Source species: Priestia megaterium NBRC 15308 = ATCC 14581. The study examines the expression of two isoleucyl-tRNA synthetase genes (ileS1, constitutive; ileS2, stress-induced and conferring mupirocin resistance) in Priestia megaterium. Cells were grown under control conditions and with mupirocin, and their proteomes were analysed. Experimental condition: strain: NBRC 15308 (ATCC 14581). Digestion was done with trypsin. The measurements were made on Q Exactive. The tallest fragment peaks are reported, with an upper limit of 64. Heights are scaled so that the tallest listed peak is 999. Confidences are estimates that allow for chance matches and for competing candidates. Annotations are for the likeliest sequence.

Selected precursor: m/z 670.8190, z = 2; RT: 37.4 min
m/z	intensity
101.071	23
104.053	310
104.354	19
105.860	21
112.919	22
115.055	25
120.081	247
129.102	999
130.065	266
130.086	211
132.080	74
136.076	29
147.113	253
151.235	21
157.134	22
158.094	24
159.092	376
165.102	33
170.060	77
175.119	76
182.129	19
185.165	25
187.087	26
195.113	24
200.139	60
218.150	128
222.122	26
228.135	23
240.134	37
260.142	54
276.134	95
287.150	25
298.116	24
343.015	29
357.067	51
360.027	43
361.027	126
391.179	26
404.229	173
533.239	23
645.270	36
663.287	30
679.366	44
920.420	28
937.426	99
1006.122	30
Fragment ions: 147.113 -> y1 +K, 218.150 -> y2 +A, 404.229 -> y3 +W, 533.239 -> b5, 129.102 -> y1-H2O, 130.086 -> y1-NH3, 200.139 -> y2-H2O, 920.420 -> y7-NH3, 260.142 -> int(MK), 276.134 -> int(FQ), 101.071 -> Imm-Q, 104.053 -> Imm-M, 120.081 -> Imm-F, 159.092 -> Imm-W
Peptide matches:
1. SGMKEEFQWAK - 0.99
Modifications: none
Chemical formula: C60H89N15O18S
Calculated monoisotopic mass: 1339.6231 Da
Intensity explained: 67%
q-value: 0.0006
Observed mass: 1339.623 Da